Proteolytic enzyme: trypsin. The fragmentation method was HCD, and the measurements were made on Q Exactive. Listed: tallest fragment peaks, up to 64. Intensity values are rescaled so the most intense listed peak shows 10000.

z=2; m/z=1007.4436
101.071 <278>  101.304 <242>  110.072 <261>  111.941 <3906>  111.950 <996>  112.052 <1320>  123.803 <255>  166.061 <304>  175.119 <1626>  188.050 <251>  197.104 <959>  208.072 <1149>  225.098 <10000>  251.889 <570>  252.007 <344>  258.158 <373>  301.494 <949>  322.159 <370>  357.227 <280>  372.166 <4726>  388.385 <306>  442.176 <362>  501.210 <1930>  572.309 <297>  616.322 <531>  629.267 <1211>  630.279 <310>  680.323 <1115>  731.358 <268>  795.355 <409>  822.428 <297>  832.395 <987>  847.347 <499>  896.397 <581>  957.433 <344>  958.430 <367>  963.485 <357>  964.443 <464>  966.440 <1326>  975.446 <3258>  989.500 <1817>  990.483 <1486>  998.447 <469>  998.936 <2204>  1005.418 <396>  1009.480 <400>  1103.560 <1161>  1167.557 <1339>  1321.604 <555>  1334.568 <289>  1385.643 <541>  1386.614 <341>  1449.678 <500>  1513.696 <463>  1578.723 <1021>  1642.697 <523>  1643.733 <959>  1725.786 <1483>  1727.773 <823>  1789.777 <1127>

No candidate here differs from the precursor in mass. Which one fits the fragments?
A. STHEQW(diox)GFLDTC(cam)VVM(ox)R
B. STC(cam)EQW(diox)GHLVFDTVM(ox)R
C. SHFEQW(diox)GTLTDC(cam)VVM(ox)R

C

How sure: 90%
Ion assignments:
y1: 175.119
y2: 322.159
y5: 680.323
y6: 795.355
y7: 896.397
y8: 1009.480
y10: 1167.557
y11: 1385.643
y12: 1513.696
y13: 1642.697
y14: 1789.777
b2: 225.098
b3: 372.166
b4: 501.210
b5: 629.267
b6: 847.347
b8: 1005.418
b11: 1334.568
y2-CH4SO: 258.158
y3-CH4SO: 357.227
y5-CH4SO: 616.322
y7-CH4SO: 832.395
y10-CH4SO: 1103.560
y12-CH4SO: 1449.678
y13-CH4SO: 1578.723
y14-CH4SO: 1725.786
a2: 197.104
parent-CH4SO 2+: 975.446
parent-H2O 2+: 998.447
parent-NH3 2+: 998.936
Imm-Q: 101.071
Imm-H: 110.072